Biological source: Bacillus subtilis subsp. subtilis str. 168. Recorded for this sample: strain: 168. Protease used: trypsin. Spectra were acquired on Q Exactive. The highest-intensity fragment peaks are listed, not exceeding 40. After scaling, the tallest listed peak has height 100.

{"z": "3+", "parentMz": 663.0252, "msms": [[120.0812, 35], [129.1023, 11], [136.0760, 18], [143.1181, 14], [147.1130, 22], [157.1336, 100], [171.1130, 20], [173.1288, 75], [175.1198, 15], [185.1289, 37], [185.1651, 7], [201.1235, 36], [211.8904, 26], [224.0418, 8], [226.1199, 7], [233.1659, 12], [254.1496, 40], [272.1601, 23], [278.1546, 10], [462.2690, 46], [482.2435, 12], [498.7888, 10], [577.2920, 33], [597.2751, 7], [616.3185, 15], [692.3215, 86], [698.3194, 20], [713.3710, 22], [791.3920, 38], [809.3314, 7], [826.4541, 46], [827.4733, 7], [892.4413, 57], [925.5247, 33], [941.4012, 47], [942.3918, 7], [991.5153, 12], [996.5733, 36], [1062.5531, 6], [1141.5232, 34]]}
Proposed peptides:
- YRPQAPIVAVTVN[Deamidated]DSISR - secure
Modified residues: deamidation on N13
Monoisotopic mass: 1986.0534 Da
Mass error: +0.2 ppm
Explained intensity: 63%
Bond coverage: 11 of 17
Protein: Pyruvate kinase (pyk, P80885)
Residues: 392-409
Precursor neutral mass: 1986.054 Da
Fragment annotation: 692.32 y6 | 173.13 int. VT-CO | 892.44 y8 | 462.27 y4 | 826.45 b7 | 254.15 int. AVT-H2O | 791.39 y7 | 201.12 int. VT | 996.57 b9 | 925.52 b8 | 577.29 y5 | 272.16 int. AVT | 713.37 b6 | 171.11 int. VA | 136.08 imm Y | 616.32 b5 | 175.12 y1 | 143.12 int. VA-CO | 991.52 y9 | 498.79 b9²⁺ | 226.12 int. PQ | 1062.55 y10